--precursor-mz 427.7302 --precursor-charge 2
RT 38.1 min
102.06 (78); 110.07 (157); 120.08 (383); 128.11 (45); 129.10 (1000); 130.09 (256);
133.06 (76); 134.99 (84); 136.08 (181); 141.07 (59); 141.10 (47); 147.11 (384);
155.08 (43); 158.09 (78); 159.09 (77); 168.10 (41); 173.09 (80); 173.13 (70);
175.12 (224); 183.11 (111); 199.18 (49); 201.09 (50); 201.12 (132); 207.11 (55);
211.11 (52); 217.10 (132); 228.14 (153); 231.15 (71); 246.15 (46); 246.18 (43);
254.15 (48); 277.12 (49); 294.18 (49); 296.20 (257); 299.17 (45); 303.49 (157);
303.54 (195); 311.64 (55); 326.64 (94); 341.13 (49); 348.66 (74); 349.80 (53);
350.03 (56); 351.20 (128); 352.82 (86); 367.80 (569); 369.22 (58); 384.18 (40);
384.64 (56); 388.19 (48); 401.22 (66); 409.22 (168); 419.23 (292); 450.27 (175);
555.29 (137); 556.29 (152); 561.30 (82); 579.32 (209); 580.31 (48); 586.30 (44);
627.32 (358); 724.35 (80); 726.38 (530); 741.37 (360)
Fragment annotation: y_1 +R (175.12), y_2 +A (246.15), y_3 +Y (409.22), y_4 +F (556.29), y_5 +A (627.32), y_6 +N (741.37), b_2 +IN (228.14), b_3 +A (299.17), y_1-17 (158.09), y_6-17 (724.35), b_2-17 (211.11), imm(F) (120.08), imm(Y) (136.08)
Peptide call: INAFYAR
Probability correct: 99%
Modifications: none
Theoretical neutral mass: 853.4446 Da
Precursor mass error: +1.4 ppm
Matched intensity: 25%
Bonds covered: 6 of 6
Protein: LCP family protein (KB449_16505, A0ABT6TIM7)
Observed mass: 853.446 Da

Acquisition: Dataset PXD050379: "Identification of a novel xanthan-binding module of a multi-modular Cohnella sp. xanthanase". Material from Cohnella sp. was analysed. Enzymatic digestion was performed using trypsin. MS2 spectra: HCD, acquired on Q Exactive HF.